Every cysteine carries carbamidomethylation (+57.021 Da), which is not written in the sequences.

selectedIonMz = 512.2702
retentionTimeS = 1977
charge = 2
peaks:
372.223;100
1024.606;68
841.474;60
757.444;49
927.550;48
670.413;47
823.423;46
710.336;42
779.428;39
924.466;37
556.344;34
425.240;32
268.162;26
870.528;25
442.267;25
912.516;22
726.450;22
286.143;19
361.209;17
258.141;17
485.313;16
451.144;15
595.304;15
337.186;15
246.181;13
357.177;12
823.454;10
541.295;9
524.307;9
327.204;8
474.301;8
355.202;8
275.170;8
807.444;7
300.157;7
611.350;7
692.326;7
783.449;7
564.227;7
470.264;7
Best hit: VTLDGYDLK (99%)
PTMs: none; Theoretical neutral mass: 1022.5284 Da; Error: -2.5 ppm; Explained intensity: 15%; Taxon: Caulobacter vibrioides
Ion assignments:
y(5): 595.304
y(6)-18: 692.326
y(6): 710.336
y(7): 823.423
y(8): 924.466

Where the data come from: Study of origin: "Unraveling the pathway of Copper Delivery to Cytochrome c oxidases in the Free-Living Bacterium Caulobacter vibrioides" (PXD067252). The sample originates from Caulobacter vibrioides NA1000. Conditions of this sample: strain: NA1000; material: whole cells. Protease: trypsin. The spectra were recorded on timsTOF Pro.